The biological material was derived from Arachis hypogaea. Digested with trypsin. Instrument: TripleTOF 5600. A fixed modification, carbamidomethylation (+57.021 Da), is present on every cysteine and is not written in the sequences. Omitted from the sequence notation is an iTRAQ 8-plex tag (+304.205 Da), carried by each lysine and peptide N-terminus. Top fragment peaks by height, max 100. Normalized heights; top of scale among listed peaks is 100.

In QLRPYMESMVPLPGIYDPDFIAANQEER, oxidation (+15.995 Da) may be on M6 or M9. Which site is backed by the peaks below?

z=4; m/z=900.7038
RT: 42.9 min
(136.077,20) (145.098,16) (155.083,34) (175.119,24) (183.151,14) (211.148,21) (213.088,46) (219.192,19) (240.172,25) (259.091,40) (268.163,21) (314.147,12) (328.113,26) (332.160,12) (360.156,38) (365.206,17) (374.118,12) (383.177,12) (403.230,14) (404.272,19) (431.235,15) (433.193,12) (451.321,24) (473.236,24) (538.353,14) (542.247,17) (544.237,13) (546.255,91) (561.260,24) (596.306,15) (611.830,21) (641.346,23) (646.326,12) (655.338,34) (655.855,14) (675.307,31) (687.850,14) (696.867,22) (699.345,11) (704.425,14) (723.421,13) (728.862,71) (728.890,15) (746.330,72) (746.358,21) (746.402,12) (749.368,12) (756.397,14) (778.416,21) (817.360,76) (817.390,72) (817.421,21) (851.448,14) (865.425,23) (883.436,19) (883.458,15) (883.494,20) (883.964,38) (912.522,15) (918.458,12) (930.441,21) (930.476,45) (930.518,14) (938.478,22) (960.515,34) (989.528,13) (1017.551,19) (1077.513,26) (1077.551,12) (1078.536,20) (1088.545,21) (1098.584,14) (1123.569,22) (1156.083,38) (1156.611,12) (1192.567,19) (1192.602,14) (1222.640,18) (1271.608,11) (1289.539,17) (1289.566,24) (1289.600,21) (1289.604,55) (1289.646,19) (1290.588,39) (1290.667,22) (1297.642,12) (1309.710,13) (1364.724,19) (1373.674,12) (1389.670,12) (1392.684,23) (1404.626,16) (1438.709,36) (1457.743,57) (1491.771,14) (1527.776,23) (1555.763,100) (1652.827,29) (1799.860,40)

The modification lies on M9, hence QLRPYMESM[Oxidation]VPLPGIYDPDFIAANQEER. It is M9, and not M6, that fits b7++ at 611.830, b8++ at 655.338 and b7 at 1222.640.

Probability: 95%
Peak identities: 136.077 Y immonium, 175.119 y1, 268.163 int(LPG), 328.113 int(DPD), 360.156 int(PDF), 403.230 int(FIAA), 473.236 int(PDFI), 544.237 y4-NH3, 546.255 int(PGIYD), 561.260 y4, 611.830 b7++, 655.338 b8++, 675.307 y5, 728.862 b9++, 746.330 y6, 817.390 y7, 883.458 b12++, 930.476 y8, 960.515 b14++, 1077.551 y9, 1098.584 b16++, 1156.083 b17++, 1192.567 y10, 1222.640 b7, 1271.608 y11-H2O, 1289.604 y11, 1309.710 b8, 1404.626 y12, 1438.709 b9-H2O, 1555.763 b10, 1652.827 b11